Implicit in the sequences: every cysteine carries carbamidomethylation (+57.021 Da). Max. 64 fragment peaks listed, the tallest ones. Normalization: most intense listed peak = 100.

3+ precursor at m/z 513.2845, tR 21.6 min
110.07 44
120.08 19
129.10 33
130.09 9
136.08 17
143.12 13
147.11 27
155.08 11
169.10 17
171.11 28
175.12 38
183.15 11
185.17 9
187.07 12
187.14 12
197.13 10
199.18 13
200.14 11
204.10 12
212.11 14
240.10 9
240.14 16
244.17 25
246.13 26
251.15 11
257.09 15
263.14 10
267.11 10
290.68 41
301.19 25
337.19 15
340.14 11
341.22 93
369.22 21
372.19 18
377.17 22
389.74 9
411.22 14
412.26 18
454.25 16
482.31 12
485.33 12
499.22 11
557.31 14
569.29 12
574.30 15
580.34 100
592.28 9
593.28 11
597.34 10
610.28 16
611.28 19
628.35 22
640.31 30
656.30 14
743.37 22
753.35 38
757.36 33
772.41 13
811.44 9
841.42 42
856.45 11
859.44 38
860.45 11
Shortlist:
#1 KPMSLASGSVPAAPPK [confident, 99%]
Mass error: -1.1 ppm
Backbone bonds with an ion: 9 of 15
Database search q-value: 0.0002
Protein: Microtubule-associated protein 4 (MAP4, P36225)
Residues: 686-701
Precursor neutral mass: 1536.832 Da
Order not shown by the fragments: K1-L5, S7-G8, P11-A12
What each peak is: {"129.10": "y1-H2O", "130.09": "y1-NH3", "147.11": "y1", "171.11": "y3++", "244.17": "y2", "290.68": "y6++", "337.19": "internal-PAAP", "341.22": "y3", "412.26": "y4", "557.31": "b5", "580.34": "y6", "628.35": "b6", "772.41": "b8", "841.42": "b9-H2O", "859.44": "b9"}

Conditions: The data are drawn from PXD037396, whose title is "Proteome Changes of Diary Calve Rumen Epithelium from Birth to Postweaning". Biological source: Bos taurus. Conditions of this sample: strain: Holstein; material: rumen epithelium. Protease: trypsin. The instrument was Q Exactive HF, and the fragmentation method was HCD.